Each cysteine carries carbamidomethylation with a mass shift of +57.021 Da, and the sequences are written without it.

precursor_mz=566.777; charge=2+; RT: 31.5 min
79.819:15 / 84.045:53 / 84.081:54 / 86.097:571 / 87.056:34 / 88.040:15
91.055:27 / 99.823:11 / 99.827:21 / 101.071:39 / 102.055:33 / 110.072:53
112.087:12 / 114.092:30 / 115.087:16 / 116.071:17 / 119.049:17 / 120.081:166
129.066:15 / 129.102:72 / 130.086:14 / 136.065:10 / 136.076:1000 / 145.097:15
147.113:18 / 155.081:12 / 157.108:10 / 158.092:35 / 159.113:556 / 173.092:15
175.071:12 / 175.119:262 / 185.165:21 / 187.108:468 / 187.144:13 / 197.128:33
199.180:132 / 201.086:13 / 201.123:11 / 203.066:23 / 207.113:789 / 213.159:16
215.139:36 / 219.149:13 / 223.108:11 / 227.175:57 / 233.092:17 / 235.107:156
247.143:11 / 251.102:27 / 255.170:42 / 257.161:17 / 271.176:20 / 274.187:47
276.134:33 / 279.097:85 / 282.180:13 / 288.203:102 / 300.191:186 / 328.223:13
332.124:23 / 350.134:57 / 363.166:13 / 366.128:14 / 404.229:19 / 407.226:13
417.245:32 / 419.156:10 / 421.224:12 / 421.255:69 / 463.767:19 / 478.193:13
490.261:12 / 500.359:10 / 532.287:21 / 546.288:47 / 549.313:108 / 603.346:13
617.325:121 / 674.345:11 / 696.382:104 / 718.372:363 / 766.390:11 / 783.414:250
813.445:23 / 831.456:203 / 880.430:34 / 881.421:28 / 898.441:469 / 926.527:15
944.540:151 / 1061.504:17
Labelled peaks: 175.119 [y1 +R], 274.187 [y2 +V], 421.255 [y3 +F], 549.313 [y4 +Q], 696.382 [y5 +F], 783.414 [y6 +S], 898.441 [y7 +D], 1061.504 [y8 +Y], 235.107 [b2 +AY], 350.134 [b3 +D], 157.108 [y1-H2O], 158.092 [y1-NH3], 257.161 [y2-NH3], 404.229 [y3-NH3], 532.287 [y4-NH3], 766.390 [y6-NH3], 880.430 [y7-H2O], 881.421 [y7-NH3], 332.124 [b3-H2O], 419.156 [b4-H2O], 207.113 [a2], 175.071 [int. DS-CO], 203.066 [int. DS], 219.149 [int. FV-CO], 247.143 [int. FV], 251.102 [int. YD-CO], 276.134 [int. FQ], 279.097 [int. YD], 363.166 [int. SFQ], 366.128 [int. YDS], 478.193 [int. DSFQ], 84.045 [imm(Q-NH3)], 88.040 [imm(D)], 101.071 [imm(Q)], 112.087 [imm(R-NH3)], 120.081 [imm(F)], 136.076 [imm(Y)]
Peptide candidates:
1. AYDSFQFVR [very high, 99%]
Modifications: none; Elemental formula: C53H73N13O15; Bonds covered: 8 of 8; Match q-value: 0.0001; Protein's organism: Roseburia intestinalis
Probably mixed in: SVLLTAEELR/2 at m/z 565.83, with 187.108 [b2], 288.203 [y2], 300.191 [b3], 417.245 [y3], 546.288 [y4], 617.325 [y5], 718.372 [y6], 831.456 [y7], 944.540 [y8]

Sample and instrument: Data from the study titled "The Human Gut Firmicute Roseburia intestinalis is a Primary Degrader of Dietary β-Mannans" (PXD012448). Sample organism: Roseburia intestinalis L1-82. Experimental condition: strain: L1-82; genome: PRJNA30005; medium: YCFA with 0.5% glucose; time: mid-exponential phase. The proteins had been digested by trypsin. Spectra were recorded on Q Exactive using HCD fragmentation.